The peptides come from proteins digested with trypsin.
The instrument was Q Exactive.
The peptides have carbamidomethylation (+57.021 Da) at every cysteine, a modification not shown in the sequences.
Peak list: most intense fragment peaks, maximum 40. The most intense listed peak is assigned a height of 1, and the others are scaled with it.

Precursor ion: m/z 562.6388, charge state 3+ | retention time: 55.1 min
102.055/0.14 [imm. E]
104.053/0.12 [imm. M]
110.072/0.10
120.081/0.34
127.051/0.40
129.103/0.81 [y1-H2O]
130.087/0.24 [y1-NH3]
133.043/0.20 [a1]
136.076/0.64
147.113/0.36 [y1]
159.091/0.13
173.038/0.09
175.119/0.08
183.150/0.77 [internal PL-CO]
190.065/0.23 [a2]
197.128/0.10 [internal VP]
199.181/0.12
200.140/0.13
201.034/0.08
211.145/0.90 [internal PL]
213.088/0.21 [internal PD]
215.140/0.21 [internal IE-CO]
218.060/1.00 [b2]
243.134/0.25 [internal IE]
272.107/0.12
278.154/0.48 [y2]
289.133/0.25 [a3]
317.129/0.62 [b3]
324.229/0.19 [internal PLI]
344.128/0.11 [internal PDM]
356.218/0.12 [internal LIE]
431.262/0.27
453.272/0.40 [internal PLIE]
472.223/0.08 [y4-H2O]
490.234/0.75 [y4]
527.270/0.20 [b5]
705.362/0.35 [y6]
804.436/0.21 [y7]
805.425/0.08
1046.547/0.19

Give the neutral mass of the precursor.
Applying (m/z − 1.00728) × 3 yields 1684.895 Da.

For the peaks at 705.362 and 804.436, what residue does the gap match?
gap=99.074; residue=valine (V); residue mass=99.068

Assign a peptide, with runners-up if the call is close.
CGVPLIEIVSKPDMK
How sure: secure, 99%

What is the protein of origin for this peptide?
Aspartyl/glutamyl-tRNA(Asn/Gln) amidotransferase subunit B (gatB, A0AA87TEE4, Treponema medium), residues 154 to 168 (other genes whose proteins hold it: 1).

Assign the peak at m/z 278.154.
That peak, m/z 278.154, is y2: the last 2 residues (MK), charge 1+.